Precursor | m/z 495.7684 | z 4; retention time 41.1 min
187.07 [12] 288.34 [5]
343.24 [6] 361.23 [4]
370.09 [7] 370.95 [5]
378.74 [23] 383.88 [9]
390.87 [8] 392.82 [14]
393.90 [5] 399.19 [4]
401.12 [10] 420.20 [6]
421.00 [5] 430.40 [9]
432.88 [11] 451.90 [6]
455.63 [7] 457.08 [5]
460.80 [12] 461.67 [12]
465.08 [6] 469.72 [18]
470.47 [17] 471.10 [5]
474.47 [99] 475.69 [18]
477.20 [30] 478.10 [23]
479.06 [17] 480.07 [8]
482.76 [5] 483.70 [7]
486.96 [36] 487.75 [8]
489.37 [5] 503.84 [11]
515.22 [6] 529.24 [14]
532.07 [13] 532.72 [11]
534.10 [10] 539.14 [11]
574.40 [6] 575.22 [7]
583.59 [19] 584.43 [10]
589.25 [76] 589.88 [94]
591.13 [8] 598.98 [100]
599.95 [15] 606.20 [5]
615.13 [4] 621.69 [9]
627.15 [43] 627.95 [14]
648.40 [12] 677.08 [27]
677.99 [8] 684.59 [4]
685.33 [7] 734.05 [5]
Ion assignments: 288.34 = y2, 401.12 = y3, 598.98 = y9++, 648.40 = y10++, 432.88 = y10+++, 677.08 = y11++, 627.15 = y15+++, 685.33 = b6, 392.82 = b7++, 734.05 = b12++, 187.07 = a2
Proposed peptide: TLREQGVEEH[+57.0215]ETLLLR (confidence 0.45) / TLREQGVEEHE[+57.0215]TLLLR (confidence 0.40) / something else (confidence 0.15)
Positional isomers that this scan does not fully resolve.
Observed mass: 1979.044 Da

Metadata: Cleavage enzyme: trypsin. The data were collected using CID fragmentation. Expect fragment mass errors of up to 0.5 m/z.